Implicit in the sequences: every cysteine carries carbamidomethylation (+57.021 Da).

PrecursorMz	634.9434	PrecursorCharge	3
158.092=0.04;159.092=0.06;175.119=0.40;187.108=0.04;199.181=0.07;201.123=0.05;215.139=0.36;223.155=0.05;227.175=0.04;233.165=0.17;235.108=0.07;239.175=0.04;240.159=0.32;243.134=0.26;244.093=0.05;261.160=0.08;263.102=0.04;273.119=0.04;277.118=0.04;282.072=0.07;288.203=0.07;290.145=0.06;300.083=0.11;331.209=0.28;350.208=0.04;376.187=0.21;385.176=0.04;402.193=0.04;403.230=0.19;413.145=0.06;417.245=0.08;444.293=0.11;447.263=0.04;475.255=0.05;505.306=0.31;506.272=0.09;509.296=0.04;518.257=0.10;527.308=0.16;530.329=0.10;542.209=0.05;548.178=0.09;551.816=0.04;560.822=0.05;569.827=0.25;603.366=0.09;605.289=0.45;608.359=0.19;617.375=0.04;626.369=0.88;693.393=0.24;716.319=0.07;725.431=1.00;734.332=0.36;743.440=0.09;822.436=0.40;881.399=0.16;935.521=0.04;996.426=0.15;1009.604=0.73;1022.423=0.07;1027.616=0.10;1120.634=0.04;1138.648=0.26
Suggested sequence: LFDVCGSQDFESDLDR
Posterior probability: 0.99
Also possible: none close
Calculated monoisotopic mass: 1901.8102 Da; Share of listed intensity explained: 26%; Backbone bonds with an ion: 11 of 15; Order not shown by the fragments: L1-F2, C5-Q8
Peaks accounted for:
175.119 y1
290.145 y2
403.230 y3
518.257 y4
605.289 y5
734.332 y6
881.399 y7
996.426 y8
261.160 b2
376.187 b3
475.255 b4
1022.423 b9
158.092 y1-NH3
273.119 y2-NH3
716.319 y6-H2O
233.165 a2
447.263 a4

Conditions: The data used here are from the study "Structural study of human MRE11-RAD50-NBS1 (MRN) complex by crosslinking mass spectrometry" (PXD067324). The sample comes from Homo sapiens. Sample details: material: purified recombinant MRN complex with ATM and DNA; strain: Expi293F (expression host); treatment: BS3 crosslinking with 80 bp dsDNA, ATP and ATM; extract: in-gel trypsin digest. The proteins had been digested by trypsin. Note that the instrument was Orbitrap Exploris 480. Multiply charged fragments may be listed at their singly charged m/z, since the data were charge-deconvoluted.